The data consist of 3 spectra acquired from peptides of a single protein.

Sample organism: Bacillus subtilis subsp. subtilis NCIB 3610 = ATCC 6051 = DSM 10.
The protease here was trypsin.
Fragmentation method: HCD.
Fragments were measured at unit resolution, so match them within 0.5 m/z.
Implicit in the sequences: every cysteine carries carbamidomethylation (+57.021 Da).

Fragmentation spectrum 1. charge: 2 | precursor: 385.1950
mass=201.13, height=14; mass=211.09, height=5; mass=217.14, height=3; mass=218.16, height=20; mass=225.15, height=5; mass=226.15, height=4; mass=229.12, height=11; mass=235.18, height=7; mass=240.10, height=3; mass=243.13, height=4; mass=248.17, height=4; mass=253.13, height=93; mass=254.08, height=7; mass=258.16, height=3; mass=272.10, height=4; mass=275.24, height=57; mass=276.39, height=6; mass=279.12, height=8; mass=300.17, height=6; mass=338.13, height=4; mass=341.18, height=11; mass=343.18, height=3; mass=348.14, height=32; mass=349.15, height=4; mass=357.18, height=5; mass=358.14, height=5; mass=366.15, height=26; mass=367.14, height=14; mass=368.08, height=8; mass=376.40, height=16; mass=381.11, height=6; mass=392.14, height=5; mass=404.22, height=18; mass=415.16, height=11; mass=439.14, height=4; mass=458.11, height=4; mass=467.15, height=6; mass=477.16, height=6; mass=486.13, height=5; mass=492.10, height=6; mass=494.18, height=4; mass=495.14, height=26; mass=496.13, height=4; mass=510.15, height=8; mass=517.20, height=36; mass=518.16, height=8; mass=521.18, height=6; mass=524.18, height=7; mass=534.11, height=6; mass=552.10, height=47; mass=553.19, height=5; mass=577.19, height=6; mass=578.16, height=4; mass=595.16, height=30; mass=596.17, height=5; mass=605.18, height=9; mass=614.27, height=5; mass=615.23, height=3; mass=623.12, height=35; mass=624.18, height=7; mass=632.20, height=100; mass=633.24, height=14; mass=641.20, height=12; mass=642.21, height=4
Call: HDLEGAK (prob. 99%)
Matched peaks:
y2-17 201.13
y2 218.16
a2 225.15
b2 253.13
y3 275.24
a3 338.13
b3-18 348.14
b3 366.15
precursor-18^2 376.40
y4 404.22
b4-18 477.16
b4 495.14
b4+i 496.13
y5 517.20
y5+i 518.16
b5-18 534.11
b5 552.10
b5+i 553.19
b6-18 605.18
y6-18 614.27
b6 623.12
b6+i 624.18
y6 632.20
y6+i 633.24

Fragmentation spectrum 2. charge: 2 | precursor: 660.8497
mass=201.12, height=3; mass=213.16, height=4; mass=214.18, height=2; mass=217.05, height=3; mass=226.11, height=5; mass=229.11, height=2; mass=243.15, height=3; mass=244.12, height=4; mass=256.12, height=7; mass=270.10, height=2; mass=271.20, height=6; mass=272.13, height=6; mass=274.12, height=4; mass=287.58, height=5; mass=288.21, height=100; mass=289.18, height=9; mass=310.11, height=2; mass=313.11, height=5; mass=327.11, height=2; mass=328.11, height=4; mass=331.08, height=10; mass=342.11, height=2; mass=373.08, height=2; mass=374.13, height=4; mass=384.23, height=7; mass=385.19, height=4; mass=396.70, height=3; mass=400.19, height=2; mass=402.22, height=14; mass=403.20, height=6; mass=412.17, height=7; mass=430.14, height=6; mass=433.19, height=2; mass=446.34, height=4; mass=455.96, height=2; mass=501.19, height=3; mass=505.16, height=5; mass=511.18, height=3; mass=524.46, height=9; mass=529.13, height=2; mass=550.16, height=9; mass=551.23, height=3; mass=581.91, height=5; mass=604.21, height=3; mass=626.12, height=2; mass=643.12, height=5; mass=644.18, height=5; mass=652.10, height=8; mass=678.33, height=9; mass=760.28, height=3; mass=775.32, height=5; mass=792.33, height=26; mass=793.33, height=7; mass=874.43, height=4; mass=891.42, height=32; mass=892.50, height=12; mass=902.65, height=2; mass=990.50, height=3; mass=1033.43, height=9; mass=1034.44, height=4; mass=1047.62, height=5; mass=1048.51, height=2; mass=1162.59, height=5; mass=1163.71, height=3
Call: GTDGVVNKFDIR (prob. 99%)
Matched peaks:
b3-18 256.12
y2-18 270.10
y2-17 271.20
b3 274.12
y2 288.21
b4-18 313.11
b4 331.08
y6^2 396.70
a5 402.22
y3 403.20
b5-18 412.17
b5 430.14
y7^2 446.34
a6 501.19
b6-18 511.18
y9^2 524.46
b6 529.13
y4 550.16
y4+i 551.23
y10^2 581.91
precursor-18^2 652.10
y5 678.33
y6-17 775.32
y6 792.33
y6+i 793.33
y7-17 874.43
y7 891.42
y7+i 892.50
y8 990.50
b10 1033.43
b10+i 1034.44
y9 1047.62
y9+i 1048.51
y10 1162.59
y10+i 1163.71

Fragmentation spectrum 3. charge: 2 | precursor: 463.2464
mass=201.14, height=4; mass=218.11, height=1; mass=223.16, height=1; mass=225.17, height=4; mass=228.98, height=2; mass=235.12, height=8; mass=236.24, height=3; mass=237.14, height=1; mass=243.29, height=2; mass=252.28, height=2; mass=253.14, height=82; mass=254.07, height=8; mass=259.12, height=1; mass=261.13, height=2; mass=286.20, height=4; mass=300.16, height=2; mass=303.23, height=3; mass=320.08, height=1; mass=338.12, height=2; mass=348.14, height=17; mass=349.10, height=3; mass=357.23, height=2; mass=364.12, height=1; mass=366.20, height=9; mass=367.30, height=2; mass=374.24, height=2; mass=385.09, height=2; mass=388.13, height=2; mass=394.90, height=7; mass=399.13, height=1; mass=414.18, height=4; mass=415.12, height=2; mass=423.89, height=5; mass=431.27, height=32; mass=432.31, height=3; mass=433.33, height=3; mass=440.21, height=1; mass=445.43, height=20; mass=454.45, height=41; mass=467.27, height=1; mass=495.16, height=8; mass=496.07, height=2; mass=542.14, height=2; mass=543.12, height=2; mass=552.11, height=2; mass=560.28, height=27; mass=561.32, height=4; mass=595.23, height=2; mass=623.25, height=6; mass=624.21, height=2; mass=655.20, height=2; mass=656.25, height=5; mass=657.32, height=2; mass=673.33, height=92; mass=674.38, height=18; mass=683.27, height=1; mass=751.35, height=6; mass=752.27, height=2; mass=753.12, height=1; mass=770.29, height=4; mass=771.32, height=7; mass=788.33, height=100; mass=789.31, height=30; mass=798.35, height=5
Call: HDLEGAKR (prob. 99%)
Matched peaks:
a2 225.17
b2-18 235.12
b2 253.14
y2-17 286.20
y2 303.23
b3-18 348.14
b3 366.20
b3+i 367.30
y3 374.24
y4-17 414.18
y4 431.27
y4+i 432.31
precursor-18^2 454.45
b4 495.16
b4+i 496.07
y5 560.28
y5+i 561.32
a6 595.23
b6 623.25
b6+i 624.21
y6-17 656.25
y6-17+i 657.32
y6 673.33
y6+i 674.38
b7 751.35
b7+i 752.27
y7-18 770.29
y7-17 771.32
y7 788.33
y7+i 789.31

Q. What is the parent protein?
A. S-ribosylhomocysteine lyase (luxS, O34667).

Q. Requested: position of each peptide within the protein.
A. GTDGVVNKFDIR (28-39), HDLEGAK (132-138), HDLEGAKR (132-139).

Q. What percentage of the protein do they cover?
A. Out of 157 residues, 20; that is 13%.